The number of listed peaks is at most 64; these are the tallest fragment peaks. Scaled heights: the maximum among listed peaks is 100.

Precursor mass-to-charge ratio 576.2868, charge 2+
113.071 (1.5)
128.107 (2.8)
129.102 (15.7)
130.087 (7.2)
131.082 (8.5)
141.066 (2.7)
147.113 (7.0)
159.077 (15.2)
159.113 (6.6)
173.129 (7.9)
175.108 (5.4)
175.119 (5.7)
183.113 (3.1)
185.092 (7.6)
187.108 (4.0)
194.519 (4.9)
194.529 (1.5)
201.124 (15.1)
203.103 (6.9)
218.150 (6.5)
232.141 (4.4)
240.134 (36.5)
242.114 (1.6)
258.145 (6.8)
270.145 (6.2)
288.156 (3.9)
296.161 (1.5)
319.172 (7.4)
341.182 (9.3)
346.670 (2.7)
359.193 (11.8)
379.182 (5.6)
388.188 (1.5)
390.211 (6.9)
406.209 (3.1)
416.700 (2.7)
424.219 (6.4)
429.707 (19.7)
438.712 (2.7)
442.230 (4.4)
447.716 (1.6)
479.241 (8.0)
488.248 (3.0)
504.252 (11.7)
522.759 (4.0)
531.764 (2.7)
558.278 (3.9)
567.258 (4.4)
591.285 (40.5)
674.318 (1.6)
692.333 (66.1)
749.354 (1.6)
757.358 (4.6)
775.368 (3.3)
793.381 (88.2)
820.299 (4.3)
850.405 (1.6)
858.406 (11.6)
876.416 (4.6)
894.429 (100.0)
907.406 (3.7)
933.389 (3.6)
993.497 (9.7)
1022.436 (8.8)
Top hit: ASVTTTSNASGR
Estimated probability: 0.99
Formula: C44H78N16O20 | Monoisotopic mass: 1150.5578 Da | Mass error: +1.1 ppm | Intensity explained: 78% | From protein: Keratin, type I cytoskeletal 13 (KRT13, P13646) | Residues: 439-450 | Protein's organism: Homo sapiens | Stretches of unproven order: A1-S2
Assignments:
mz,ion
175.119,y1
232.141,y2
319.172,y3
390.211,y4
504.252,y5
591.285,y6
692.333,y7
346.670,y7^2+
793.381,y8
894.429,y9
447.716,y9^2+
993.497,y10
159.077,b2
258.145,b3
359.193,b4
674.318,y7-H2O
775.368,y8-H2O
388.188,y8-H2O^2+
876.416,y9-H2O
438.712,y9-H2O^2+
488.248,y10-H2O^2+
531.764,y11-H2O^2+
141.066,b2-H2O
240.134,b3-H2O
341.182,b4-H2O
442.230,b5-H2O
131.082,a2
159.113,int(SV-CO)
173.129,int(VT-CO)
175.108,int(TT-CO)
183.113,int(VT-H2O)
185.092,int(TT-H2O)
187.108,int(SV)
201.124,int(VT)
203.103,int(TT)
270.145,int(SVT-H2O)
288.156,int(SVT)

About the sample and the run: The specimen is from Homo sapiens. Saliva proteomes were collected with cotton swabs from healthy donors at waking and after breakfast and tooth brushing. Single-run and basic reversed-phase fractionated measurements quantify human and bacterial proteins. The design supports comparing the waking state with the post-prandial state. Conditions of this sample: material: saliva; clinical group: healthy; fraction: 1. The fragments were produced by HCD.